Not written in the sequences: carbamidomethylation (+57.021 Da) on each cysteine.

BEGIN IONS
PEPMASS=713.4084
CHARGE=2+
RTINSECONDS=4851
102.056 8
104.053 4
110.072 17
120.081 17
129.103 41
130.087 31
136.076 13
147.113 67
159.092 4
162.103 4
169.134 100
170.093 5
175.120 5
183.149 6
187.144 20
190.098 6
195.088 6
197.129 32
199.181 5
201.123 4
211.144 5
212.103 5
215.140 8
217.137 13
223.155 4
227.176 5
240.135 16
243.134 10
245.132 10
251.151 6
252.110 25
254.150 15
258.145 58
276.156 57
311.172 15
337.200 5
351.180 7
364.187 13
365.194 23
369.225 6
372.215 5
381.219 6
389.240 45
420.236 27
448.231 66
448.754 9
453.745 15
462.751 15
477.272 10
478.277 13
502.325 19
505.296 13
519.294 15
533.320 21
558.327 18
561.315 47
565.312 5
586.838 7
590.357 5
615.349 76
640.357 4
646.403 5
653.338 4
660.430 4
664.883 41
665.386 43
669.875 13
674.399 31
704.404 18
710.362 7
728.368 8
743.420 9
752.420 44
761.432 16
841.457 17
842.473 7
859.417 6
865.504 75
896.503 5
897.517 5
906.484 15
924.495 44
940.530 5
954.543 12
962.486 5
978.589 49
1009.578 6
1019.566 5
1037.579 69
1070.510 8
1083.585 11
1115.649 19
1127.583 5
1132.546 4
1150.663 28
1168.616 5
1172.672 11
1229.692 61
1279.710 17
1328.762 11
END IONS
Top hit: PVGGHILSYLLEK 0.98
Calculated mass: 1424.8028 Da; Error: -0.4 ppm; Matched intensity: 84%; Cleavages seen: 12 of 12
Fragment matches:
147.113: y1
276.156: y2
389.240: y3
502.325: y4
665.386: y5
752.420: y6
865.504: y7
978.589: y8
1115.649: y9
558.327: y9²⁺
1172.672: y10
586.838: y10²⁺
1229.692: y11
615.349: y11²⁺
1328.762: y12
664.883: y12²⁺
197.129: b2
254.150: b3
311.172: b4
448.231: b5
561.315: b6
674.399: b7
761.432: b8
381.219: b8²⁺
924.495: b9
462.751: b9²⁺
1037.579: b10
519.294: b10²⁺
1150.663: b11
1279.710: b12
640.357: b12²⁺
129.103: y1-H2O
130.087: y1-NH3
258.145: y2-H2O
372.215: y3-NH3
743.420: b8-H2O
906.484: b9-H2O
453.745: b9-H2O²⁺
1019.566: b10-H2O
169.134: a2
420.236: a5
533.320: a6
646.403: a7
896.503: a9
1009.578: a10
704.404: p-H2O²⁺
195.088: GH internal
199.181: IL-CO internal
201.123: LS internal
215.140: LE-CO internal
223.155: HI-CO internal
227.176: IL internal
243.134: LE internal
251.151: HI internal
252.110: GGH internal
351.180: VGGH internal
364.187: LSY internal
365.194: GGHI internal
477.272: ILSY internal
102.056: E immonium
110.072: H immonium
136.076: Y immonium

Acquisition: The origin of the sample is Homo sapiens. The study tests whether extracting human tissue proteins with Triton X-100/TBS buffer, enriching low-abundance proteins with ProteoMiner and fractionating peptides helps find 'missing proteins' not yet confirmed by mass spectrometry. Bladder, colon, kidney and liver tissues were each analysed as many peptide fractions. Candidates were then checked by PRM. Sample details: material: kidney tissue; method: LC-MS/MS, Q Exactive HF. Fragmentation type: HCD.